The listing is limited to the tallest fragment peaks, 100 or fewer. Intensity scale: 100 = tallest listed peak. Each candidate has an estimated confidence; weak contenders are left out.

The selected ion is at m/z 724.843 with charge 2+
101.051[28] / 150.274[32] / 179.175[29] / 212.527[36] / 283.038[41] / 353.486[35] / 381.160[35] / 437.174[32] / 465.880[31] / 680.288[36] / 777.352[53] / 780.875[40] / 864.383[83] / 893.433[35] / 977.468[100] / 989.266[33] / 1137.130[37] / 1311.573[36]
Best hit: GGTQQLSEC(cam)LAER (very likely)
Chemical formula: C57H97N19O23S
Share of listed intensity explained: 31%
Bond coverage: 3 of 12
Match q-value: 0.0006
Fragment assignments:
  777.352 y6+
  864.383 y7+
  977.468 y8+

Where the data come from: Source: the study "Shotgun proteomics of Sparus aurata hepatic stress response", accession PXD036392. Sample origin: Sparus aurata. Liver proteins extracted in urea/thiourea/CHAPS, cleaned up, SP3 digestion with Trypsin/LysC; 500 ng peptides on nanoLC (50 cm C18 EASY-Spray) coupled to Q Exactive, positive-mode DDA top-10 HCD, label-free. Sample details: material: liver; trial: net handling; time: 45 days. For digestion, trypsin was used. Tandem mass spectra were obtained on Q Exactive.